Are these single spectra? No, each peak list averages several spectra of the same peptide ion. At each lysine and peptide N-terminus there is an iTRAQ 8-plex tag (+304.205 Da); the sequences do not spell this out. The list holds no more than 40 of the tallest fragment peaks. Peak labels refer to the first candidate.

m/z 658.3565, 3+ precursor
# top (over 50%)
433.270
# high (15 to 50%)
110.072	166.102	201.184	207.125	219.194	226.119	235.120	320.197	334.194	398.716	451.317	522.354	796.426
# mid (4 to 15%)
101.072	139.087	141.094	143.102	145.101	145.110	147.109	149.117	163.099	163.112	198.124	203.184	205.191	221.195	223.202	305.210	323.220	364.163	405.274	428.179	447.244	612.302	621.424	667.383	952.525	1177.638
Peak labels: 433.27 -> b1, 522.35 -> y2, 235.12 -> int PH, 110.07 -> Imm-H, 451.32 -> y1, 207.13 -> int PH-CO, 334.19 -> b3++, 226.12 -> int PQ, 398.72 -> b4++, 796.43 -> b4, 305.21 -> cleaved tag, 364.16 -> int PHE, 667.38 -> b3, 952.53 -> y6, 428.18 -> int PQSD, 621.42 -> y3, 405.27 -> a1, 1177.64 -> y8, 198.12 -> int PQ-CO, 447.24 -> b5++, 101.07 -> Imm-Q, 612.30 -> b8++
Candidates:
1) QPHEPQSDEVAK | 0.99
Mods: only the fixed ones
Elemental formula: C71[13C]14H137N23[15N]2O28
Bond coverage: 9 of 11
Source protein: Formate dehydrogenase, nitrate-inducible, major subunit (fdnG, P24183)
Protein positions: 684-695
Protein's organism: Escherichia coli
Order taken from the database: P2-H3, S7-D8

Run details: Species of origin: Escherichia coli. Ion dissociation was performed by HCD.